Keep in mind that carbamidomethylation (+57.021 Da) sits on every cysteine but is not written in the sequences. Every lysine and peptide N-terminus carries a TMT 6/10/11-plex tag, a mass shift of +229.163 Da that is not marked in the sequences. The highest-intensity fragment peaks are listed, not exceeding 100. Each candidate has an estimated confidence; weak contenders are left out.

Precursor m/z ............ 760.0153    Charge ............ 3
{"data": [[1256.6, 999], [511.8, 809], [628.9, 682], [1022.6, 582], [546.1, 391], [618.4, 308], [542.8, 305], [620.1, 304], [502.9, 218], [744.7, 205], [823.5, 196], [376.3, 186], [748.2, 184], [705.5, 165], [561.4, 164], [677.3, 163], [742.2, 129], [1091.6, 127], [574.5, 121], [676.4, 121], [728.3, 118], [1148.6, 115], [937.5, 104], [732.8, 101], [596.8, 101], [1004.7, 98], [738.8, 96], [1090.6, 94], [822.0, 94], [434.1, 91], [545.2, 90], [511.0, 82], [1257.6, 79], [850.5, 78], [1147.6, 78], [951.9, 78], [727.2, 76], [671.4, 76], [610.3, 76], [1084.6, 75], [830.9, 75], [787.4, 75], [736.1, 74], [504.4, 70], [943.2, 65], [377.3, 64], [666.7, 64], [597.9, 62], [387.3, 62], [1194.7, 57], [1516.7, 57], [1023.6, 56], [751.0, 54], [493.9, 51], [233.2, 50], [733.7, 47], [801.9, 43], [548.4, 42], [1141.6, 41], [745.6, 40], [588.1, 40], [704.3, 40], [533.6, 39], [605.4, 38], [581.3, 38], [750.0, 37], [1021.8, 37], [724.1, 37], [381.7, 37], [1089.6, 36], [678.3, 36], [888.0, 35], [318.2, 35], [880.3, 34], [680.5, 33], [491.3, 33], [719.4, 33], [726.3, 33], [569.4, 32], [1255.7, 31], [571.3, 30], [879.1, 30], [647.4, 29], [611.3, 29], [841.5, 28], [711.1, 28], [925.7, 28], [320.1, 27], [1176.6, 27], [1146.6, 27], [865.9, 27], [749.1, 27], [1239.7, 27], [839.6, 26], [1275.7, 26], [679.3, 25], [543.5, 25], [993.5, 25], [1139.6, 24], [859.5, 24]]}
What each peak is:
y1+ +K	376.3
y2+ +Q	504.4
y3+ +G	561.4
y4+ +G	618.4
y5+ +S	705.5
y6++ +G	381.7
y7+ +Y	925.7
y8+ +P	1022.6
y8++	511.8
y9++ +D	569.4
y10+ +G	1194.7
y13++ +MNM(diox)	801.9
y15++ +GA	865.9
b2+ +M(ox)G	434.1
b3+ +G	491.3
b4+ +G	548.4
b5+ +G	605.4
b6+ +A	676.4
b9+ +MNM(diox)	1084.6
b9++	542.8
b10+ +G	1141.6
b10++	571.3
b11+ +D	1256.6
b11++	628.9
b12++ +P	677.3
b13+ +Y	1516.7
b14++ +G	787.4
b15++ +S	830.9
b16++ +G	859.5
b17++ +G	888.0
y8-H2O+	1004.7
b11-H2O++	620.1
b15-H2O++	822.0
y8+ isotope	1023.6
b11+ isotope	1257.6
Candidates, best first:
1. M(ox)GGGGAMNM(diox)GDPYGSGGQK (confidence 55%)
2. M(ox)GGGGAM(diox)NMGDPYGSGGQK (confidence 30%)
Localization is not certain.
Species: Homo sapiens

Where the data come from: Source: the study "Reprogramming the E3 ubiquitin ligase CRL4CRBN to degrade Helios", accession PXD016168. The sample was sourced from Homo sapiens. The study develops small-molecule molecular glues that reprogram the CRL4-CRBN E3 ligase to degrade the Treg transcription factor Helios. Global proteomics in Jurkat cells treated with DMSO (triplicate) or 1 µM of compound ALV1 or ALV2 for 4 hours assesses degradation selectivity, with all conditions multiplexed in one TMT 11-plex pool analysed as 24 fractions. Conditions of this sample: run type: fraction series; strain: Jurkat; material: cells; health: T-cell acute lymphoblastic leukemia cell line; time: 4 hours; tmt channels: vehicle (DMSO) x3, ALV1 1 µM, ALV2 1 µM; fraction: 13. The digest was prepared with trypsin. Setup: Orbitrap Fusion Lumos, CID. The fragment scans are low resolution (about ±0.5 m/z).